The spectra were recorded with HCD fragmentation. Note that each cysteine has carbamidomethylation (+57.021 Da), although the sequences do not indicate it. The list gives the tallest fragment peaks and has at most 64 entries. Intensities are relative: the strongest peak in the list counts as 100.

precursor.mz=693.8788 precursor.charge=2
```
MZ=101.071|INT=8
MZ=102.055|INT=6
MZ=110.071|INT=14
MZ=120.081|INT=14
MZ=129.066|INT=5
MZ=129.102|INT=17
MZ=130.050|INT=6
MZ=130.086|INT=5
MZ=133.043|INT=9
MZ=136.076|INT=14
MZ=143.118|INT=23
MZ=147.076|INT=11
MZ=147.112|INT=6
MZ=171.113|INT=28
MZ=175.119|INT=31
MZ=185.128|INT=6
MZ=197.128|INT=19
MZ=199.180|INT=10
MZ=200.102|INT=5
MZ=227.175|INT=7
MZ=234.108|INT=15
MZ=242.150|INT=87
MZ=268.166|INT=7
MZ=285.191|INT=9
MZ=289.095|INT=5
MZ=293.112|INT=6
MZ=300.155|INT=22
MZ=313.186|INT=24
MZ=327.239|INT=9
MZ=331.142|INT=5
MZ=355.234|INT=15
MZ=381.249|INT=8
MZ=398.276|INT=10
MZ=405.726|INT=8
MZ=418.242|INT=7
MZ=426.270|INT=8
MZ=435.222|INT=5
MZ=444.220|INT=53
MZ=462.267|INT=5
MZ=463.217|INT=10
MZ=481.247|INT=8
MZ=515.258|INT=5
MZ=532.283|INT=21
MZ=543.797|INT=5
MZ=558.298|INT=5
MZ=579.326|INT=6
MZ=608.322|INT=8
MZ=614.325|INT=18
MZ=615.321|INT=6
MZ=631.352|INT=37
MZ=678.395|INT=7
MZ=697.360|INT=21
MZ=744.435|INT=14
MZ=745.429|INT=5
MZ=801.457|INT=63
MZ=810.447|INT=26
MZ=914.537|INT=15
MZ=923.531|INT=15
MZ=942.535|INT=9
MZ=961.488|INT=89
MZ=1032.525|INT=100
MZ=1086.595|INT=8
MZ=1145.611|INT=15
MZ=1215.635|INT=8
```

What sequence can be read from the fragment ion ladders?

From precursor m/z 693.8788 and charge 2+, the neutral mass comes to 1385.743 Da.

y series, C-terminal residue first, counted from water plus a proton (19.018):
y1 175.119: +156.101 = R
y 418.242: +243.123 = perhaps D + K, or R + S (order unknown)
y 532.283: +114.041 = N
y 631.352: +99.069 = V
y 744.435: +113.083 = L/I
y 801.457: +57.022 = G
y 961.488: +160.031 = C(+57.02)
y 1032.525: +71.037 = A
y 1145.611: +113.086 = L/I
What remains between the final y ion and the whole peptide (MH+)? 241.14 = perhaps L/I + Q (order unknown)

b fragments, read from the N-terminus, starting with one proton (1.007):
b 129.066: +128.059 = perhaps Q, or A + G (order unknown)
b 242.150: +113.084 = L/I
b 355.234: +113.084 = L/I
b 426.270: +71.036 = A

That gives [128.059]LLACGLVN[243.123]R; these steps do not settle the rest. L stands for leucine or isoleucine, which have the same mass.

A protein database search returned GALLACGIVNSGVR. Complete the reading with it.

128.059: GA, 128.059 by calculation
243.123: SGV, 243.122 by calculation
Calculated mass 1385.745 Da; observed 1385.743 Da.

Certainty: almost certain, 99%
Fragment matches:
  175.12 y1
  418.24 y4
  532.28 y5
  631.35 y6
  744.44 y7
  801.46 y8
  961.49 y9
  481.25 y9++
  1032.53 y10
  1145.61 y11
  129.07 b2
  242.15 b3
  355.23 b4
  426.27 b5
  515.26 y5-NH3
  614.33 y6-NH3
  101.07 a2
  327.24 a4
  398.28 a5
  143.12 int GI-CO
  171.11 int GI
  185.13 int AL
  199.18 int LL-CO
  227.18 int LL
  289.10 int ACG
  331.14 int CGI
  133.04 Imm-C(cam)